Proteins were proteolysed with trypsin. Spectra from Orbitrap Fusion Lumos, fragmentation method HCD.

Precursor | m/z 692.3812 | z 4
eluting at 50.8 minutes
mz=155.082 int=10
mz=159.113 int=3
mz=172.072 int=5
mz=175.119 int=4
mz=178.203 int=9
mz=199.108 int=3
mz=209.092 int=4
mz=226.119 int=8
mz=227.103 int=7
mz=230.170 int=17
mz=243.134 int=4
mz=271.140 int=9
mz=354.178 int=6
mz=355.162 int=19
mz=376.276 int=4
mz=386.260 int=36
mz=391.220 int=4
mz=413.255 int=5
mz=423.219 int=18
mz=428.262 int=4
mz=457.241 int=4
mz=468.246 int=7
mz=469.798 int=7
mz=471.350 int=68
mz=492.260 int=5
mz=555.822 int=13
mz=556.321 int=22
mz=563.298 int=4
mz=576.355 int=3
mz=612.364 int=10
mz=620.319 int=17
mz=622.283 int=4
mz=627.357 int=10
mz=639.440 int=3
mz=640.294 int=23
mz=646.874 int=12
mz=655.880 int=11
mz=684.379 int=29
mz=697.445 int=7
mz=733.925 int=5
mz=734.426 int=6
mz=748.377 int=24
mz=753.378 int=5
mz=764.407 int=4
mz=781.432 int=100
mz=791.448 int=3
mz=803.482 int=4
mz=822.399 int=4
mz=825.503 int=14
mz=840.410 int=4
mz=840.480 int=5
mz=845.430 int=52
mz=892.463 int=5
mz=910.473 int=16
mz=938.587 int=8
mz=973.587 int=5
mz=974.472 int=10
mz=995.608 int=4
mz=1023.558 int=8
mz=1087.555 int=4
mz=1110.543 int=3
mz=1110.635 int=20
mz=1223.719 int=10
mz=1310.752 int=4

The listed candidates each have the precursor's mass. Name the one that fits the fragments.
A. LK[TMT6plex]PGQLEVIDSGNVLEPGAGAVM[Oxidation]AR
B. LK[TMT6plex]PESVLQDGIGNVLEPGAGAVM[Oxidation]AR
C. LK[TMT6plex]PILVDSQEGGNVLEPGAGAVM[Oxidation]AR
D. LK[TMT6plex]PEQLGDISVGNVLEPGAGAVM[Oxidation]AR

Option D.

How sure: confident
Peaks accounted for: y(9)-CH4SO at 781.432, b(2) at 471.350, y(9) at 845.430, y(8)-CH4SO at 684.379, y(8) at 748.377, PEQLGD internal at 640.294, y(6)-CH4SO at 556.321, b(8) at 1110.635, PEQ internal at 355.162, y(9)²⁺ at 423.219, y(6) at 620.319, tag ion at 230.170, y(10)-CH4SO at 910.473, b(5) at 825.503, b(8)²⁺ at 555.822, b(10)-H2O²⁺ at 646.874, b(10)²⁺ at 655.880, b(9)²⁺ at 612.364, y(7)-CH4SO at 627.357, PG internal at 155.082, y(10) at 974.472, b(9) at 1223.719, VGN internal at 271.140, y(11)-CH4SO at 1023.558, b(6) at 938.587, PGA internal at 226.119, PEQL internal at 468.246, b(4) at 697.445, PE internal at 227.103, b(6)²⁺ at 469.798, PGAGA internal at 354.178, b(12)²⁺ 13C at 734.426, y(4) at 492.260, b(14)²⁺ at 840.480, b(12)²⁺ at 733.925, GN internal at 172.072, b(5)²⁺ at 413.255, y(9)-CH4SO²⁺ at 391.220, y(1) at 175.119, b(10) at 1310.752, y(5) at 563.298, y(11) at 1087.555, LE internal at 243.134, y(4)-CH4SO at 428.262, b(7) at 995.608, PE-H2O internal at 209.092, PE-CO internal at 199.108